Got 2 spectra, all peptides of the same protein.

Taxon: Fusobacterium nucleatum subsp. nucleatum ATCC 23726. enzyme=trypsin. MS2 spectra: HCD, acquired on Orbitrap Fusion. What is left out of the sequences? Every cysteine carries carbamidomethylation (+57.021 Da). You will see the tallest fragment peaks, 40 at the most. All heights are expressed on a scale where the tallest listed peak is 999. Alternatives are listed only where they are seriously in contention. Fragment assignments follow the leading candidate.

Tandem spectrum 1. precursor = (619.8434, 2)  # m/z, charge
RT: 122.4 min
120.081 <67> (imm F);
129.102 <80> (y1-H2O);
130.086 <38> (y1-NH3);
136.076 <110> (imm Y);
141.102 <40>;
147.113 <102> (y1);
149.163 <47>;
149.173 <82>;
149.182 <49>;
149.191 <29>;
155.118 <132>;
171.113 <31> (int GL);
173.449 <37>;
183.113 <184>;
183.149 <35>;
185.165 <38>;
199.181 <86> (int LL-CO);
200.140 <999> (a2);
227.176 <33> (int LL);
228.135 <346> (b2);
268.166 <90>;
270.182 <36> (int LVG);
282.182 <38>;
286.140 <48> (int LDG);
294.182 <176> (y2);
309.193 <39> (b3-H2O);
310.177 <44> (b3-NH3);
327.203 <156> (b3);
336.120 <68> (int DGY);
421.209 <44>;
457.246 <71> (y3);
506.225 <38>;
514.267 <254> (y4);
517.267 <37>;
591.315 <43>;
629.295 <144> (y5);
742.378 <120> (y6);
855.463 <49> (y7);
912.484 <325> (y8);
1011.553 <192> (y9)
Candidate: NLVGLLDGYFK - 99%

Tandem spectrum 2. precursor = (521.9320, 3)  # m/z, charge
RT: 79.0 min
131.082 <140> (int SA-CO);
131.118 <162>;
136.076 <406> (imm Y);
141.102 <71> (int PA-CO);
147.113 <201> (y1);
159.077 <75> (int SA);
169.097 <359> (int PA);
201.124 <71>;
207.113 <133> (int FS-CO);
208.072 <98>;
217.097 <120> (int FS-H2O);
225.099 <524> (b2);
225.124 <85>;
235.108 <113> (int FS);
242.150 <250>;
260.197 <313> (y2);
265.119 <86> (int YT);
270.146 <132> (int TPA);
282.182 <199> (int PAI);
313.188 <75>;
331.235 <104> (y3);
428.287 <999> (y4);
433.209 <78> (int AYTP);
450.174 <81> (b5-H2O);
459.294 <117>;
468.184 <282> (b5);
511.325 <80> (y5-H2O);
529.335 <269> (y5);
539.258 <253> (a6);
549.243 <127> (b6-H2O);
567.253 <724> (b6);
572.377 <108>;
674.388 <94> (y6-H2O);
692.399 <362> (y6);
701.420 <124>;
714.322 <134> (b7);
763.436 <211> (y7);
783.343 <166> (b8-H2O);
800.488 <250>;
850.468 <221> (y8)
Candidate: SHN(deam)AGVFSAYTPAIK - 95%

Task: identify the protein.
Formate acetyltransferase (pflB, D5RDZ7).

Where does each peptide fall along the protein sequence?
SHNAGVFSAYTPAIK (135-149), NLVGLLDGYFK (673-683).

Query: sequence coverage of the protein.
Of 743 residues, they cover 26 (3%).